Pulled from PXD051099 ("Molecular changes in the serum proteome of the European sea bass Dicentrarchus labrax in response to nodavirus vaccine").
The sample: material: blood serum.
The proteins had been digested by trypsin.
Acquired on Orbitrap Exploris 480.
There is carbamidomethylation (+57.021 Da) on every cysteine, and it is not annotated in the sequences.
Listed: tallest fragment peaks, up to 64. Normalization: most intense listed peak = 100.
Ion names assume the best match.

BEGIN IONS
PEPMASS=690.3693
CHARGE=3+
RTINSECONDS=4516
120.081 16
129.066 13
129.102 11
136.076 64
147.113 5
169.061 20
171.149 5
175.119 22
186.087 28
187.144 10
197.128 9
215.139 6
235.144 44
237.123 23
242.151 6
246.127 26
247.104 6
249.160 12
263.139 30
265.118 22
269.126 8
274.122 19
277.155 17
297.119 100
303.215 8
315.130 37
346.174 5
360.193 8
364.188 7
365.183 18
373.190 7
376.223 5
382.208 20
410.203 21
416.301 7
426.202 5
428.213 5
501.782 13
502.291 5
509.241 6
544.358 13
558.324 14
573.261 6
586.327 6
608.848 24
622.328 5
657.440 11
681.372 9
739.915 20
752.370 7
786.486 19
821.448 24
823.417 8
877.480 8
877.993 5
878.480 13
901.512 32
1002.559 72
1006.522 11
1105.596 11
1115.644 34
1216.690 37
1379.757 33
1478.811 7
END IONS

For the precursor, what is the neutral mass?
The calculation (m/z − 1.00728) × 3 returns 2068.086 Da.

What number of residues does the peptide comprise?
17 amino acid residues.

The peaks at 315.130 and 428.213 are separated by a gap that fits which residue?
Observed 113.083, residue mass 113.084, matched to leucine or isoleucine (L/I).

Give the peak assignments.
y1+ +R 175.12, y2+ +K 303.22, y3+ +L 416.30, y4+ +Q 544.36, y5+ +I 657.44, y6+ +E 786.49, y7+ +D 901.51, y8+ +T 1002.56, y8++ 501.78, y9+ +L 1115.64, y9++ 558.32, y10+ +T 1216.69, y10++ 608.85, y11+ +Y 1379.76, y12+ +V 1478.81, y12++ 739.92, y13++ +Y 821.45, y14++ +I 877.99, b3+ +EGQ 315.13, b4+ +I 428.21, y11-H2O++ 681.37, b2-H2O+ 169.06, b3-H2O+ 297.12, b4-H2O+ 410.20, b5-H2O+ 573.26, internal-GQ 186.09, internal-TL-CO 187.14, internal-TL-H2O 197.13, internal-TL 215.14, internal-YV-CO 235.14, internal-YT-CO 237.12, internal-QI 242.15, internal-IY-CO 249.16, internal-YV 263.14, internal-YT 265.12, internal-IY 277.16, internal-VYT-H2O 346.17, internal-VYT 364.19, internal-IYV 376.22, internal-YVY 426.20, imm Y 136.08

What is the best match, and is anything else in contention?
EGQIYVYTLTDEIQLKR, 99%
Likely co-fragmented peptide: CLVEGAGDVAFIK, charge 2, m/z 689.85; its peaks: y1+ 147.11, b2+ 274.12, b3+ 373.19, y9+ 877.48, y10+ 1006.52, y11+ 1105.60